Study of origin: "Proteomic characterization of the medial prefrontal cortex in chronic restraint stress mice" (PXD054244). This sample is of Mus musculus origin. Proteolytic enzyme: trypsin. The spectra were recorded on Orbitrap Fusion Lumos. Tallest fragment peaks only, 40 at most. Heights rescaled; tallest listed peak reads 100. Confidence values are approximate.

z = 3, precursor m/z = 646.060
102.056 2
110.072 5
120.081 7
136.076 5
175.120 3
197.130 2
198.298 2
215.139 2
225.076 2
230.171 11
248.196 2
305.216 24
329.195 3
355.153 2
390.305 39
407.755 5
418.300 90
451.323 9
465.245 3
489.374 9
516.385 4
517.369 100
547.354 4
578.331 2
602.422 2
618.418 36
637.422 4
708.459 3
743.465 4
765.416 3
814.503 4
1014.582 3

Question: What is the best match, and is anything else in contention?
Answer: (+304.21)-LVPEAAEITASVK(+304.21) (near certain)

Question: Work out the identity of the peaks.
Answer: imm E 102.06, VP internal 197.13, IT internal 215.14, cleaved tag 305.22, a1+ 390.31, b1+ 418.30, y1+ 451.32, a2+ 489.37, b2+ 517.37, y3+ 637.42, y4+ 708.46, b4+ 743.47, b5+ 814.50, b7+ 1014.58

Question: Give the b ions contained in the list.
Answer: b1, b2, b4, b5 and b7.

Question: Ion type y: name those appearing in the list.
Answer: y1, y3 and y4.